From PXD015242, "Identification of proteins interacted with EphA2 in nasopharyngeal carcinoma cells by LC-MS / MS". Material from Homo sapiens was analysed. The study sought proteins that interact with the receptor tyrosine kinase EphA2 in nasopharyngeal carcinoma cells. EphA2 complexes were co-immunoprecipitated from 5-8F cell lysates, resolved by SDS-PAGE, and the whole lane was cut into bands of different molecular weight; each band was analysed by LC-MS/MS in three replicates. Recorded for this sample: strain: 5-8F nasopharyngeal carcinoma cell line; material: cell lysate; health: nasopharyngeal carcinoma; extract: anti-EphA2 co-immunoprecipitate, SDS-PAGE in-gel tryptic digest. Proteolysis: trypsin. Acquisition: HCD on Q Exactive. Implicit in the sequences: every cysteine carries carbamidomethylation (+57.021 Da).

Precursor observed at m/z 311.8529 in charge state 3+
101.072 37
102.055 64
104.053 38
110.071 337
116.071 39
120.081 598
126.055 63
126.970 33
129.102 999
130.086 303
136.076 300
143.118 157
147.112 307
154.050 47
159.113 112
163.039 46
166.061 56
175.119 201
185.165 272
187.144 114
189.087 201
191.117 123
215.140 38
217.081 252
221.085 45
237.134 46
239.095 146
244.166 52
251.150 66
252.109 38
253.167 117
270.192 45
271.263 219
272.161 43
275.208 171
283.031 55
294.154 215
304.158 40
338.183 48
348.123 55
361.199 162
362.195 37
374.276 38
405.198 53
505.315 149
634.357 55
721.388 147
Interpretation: LVSEMVKK, very strong
Formula: C41H76N10O12S
Calculated mass: 932.5365 Da
Explained intensity: 41%
Backbone bonds with an ion: 6 of 7
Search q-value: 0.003
Source protein: Serine/threonine-protein phosphatase 4 regulatory subunit 1 (PPP4R1, Q8TF05)
Taxon: Homo sapiens
Neutral mass: 932.537 Da
Marked peaks: 129.102 (y_1-H2O); 147.112 (y_1); 130.086 (y_1-NH3); 185.165 (a_2); 275.208 (y_2); 361.199 (y_6++); 505.315 (y_4); 721.388 (y_6); 102.055 (E immonium); 634.357 (y_5); 348.123 (internal SEM); 374.276 (y_3); 104.053 (M immonium)